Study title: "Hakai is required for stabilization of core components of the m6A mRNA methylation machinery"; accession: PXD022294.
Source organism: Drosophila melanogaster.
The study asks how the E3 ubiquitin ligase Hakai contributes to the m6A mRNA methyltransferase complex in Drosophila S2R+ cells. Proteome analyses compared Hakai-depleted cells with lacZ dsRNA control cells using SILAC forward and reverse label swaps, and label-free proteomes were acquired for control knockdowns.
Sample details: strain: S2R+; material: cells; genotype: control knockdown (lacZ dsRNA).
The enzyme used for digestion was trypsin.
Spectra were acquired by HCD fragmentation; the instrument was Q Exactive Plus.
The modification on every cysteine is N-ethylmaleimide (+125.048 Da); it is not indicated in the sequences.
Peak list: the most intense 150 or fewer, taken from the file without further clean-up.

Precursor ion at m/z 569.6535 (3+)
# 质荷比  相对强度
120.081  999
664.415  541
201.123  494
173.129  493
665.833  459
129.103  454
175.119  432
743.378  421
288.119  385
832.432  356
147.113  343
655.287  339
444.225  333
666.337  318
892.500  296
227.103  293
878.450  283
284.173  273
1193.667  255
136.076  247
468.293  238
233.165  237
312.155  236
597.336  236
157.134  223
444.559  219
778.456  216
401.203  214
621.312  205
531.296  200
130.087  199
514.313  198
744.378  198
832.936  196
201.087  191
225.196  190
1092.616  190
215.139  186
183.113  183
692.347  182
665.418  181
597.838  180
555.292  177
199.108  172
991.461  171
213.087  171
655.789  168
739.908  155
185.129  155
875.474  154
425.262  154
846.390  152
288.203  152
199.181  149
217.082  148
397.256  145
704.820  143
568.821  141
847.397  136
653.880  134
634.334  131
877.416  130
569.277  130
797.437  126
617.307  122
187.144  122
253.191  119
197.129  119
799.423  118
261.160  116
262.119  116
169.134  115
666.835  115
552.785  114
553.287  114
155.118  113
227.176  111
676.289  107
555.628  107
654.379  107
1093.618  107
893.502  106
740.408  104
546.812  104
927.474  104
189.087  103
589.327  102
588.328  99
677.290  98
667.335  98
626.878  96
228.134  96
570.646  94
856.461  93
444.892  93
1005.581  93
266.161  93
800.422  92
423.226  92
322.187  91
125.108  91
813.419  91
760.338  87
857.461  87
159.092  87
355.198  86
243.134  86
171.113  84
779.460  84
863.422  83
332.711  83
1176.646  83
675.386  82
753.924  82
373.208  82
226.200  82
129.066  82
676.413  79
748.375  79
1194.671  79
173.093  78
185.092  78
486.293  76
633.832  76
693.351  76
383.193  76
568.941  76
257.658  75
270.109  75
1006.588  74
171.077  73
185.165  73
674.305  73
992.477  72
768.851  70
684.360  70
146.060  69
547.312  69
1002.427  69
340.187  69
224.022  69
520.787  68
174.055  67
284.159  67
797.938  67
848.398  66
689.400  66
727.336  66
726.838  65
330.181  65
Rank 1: LSEAITSLNNPVALHK (secure, 99%)
Mods: none | Calculated mass: 1705.9363 Da | Precursor error: +1.4 ppm | Cleavages seen: 14 of 15 | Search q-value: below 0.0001 | Organism: Drosophila melanogaster | Observed mass: 1705.939 Da | Order taken from the database: P11-V12
Identified fragments:
y6 664.42
b2 201.12
a2 173.13
y1-18 129.10
internal-SEA 288.12
y1 147.11
y8 892.50
y2 284.17
y11 1193.67
y4 468.29
b3-18 312.16
y11(2+) 597.34
y7 778.46
b4 401.20
y1-17 130.09
y10 1092.62
b2-18 183.11
y6 iso1 665.42
y11(2+) iso1 597.84
y8-17 875.47
y3 397.26
y12(2+) 653.88
y15(2+) 797.44
y12(2+) iso1 654.38
y10 iso1 1093.62
y8 iso1 893.50
y10(2+) 546.81
y11-18(2+) 588.33
y9 1005.58
y2-18 266.16
internal-ALH 322.19
y7 iso1 779.46
y6(2+) 332.71
y11-17 1176.65
y14(2+) 753.92
a4 373.21
y11 iso1 1194.67
b4-18 383.19
internal-SEA-18 270.11
y9 iso1 1006.59
b7-18 684.36
y10(2+) iso1 547.31
y15(2+) iso1 797.94
y13(2+) 689.40